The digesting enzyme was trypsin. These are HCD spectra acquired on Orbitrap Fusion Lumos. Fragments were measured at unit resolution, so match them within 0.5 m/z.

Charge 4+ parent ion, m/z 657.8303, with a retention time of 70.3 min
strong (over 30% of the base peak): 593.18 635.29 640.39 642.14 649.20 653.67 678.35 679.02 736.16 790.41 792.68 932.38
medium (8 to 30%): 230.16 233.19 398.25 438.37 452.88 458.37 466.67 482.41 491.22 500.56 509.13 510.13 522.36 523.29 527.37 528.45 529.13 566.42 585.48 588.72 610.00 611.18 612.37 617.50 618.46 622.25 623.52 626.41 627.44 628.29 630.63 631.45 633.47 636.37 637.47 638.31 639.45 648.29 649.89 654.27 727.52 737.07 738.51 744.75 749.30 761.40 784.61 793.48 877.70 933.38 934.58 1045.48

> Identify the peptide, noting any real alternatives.
M[Oxidation]LHEYANGLLDHRVPQTDVTFR
P(correct): 99%

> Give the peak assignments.
792.68 [y13²⁺]; 736.16 [y12²⁺]; 678.35 [y11²⁺]; 932.38 [b8]; 653.67 [precursor-H2O⁴⁺]; 790.41 [y20³⁺]; 233.19 [a2]; 452.88 [y11³⁺]; 738.51 [y6]; 522.36 [y4]; 610.00 [y10²⁺]; 933.38 [b8 isotope]; 877.70 [y15²⁺]; 466.67 [b8²⁺]; 398.25 [b3]; 509.13 [b4-H2O]; 527.37 [b4]; 491.22 [y12³⁺]; 438.37 [b7²⁺]; 482.41 [y8²⁺]; 761.40 [b6]

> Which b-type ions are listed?
b3, b4, b6, b7 and b8.